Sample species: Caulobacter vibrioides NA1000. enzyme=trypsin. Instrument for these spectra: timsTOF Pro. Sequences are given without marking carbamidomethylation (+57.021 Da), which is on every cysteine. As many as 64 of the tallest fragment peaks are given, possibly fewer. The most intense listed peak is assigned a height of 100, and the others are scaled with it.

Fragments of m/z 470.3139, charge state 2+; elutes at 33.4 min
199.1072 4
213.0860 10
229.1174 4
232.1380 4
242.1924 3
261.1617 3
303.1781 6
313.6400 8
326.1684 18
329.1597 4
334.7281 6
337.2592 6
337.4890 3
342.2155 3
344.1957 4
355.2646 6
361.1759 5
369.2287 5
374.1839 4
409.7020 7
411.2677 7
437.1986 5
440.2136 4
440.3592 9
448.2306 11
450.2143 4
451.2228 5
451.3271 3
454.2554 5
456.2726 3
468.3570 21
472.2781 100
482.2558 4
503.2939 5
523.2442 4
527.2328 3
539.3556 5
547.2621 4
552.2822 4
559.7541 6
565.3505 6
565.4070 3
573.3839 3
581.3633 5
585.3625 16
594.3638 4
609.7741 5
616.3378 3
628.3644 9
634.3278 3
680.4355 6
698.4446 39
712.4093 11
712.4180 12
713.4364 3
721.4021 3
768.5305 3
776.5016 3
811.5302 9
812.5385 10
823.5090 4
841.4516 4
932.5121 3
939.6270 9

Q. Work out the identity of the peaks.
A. y4+ at 472.2781, y5+ at 585.3625, y6+ at 698.4446, y7+ at 811.5302, b4+ at 468.3570, b5+ at 565.4070, b6+ at 680.4355, b3-H2O+ at 337.2592, b4-NH3+ at 451.3271, b7-NH3+ at 776.5016, a4+ at 440.3592, precursor+ at 939.6270, int(PD) at 213.0860, int(DL) at 229.1174

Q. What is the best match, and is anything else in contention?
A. KILIPDLK
Match probability: 99%
Close rivals: nothing close

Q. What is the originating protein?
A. Quinolinate synthase (nadA, B8H2F3), residues 117 to 124.

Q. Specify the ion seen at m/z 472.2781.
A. Identity of m/z 472.2781: y4+ - the last 4 residues (PDLK), charge 1+.

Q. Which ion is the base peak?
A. m/z 472.2781 is labelled y4+, which refers to the last 4 residues (PDLK), charge 1+.

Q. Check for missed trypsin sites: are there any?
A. The number of missed sites is 1: after K1.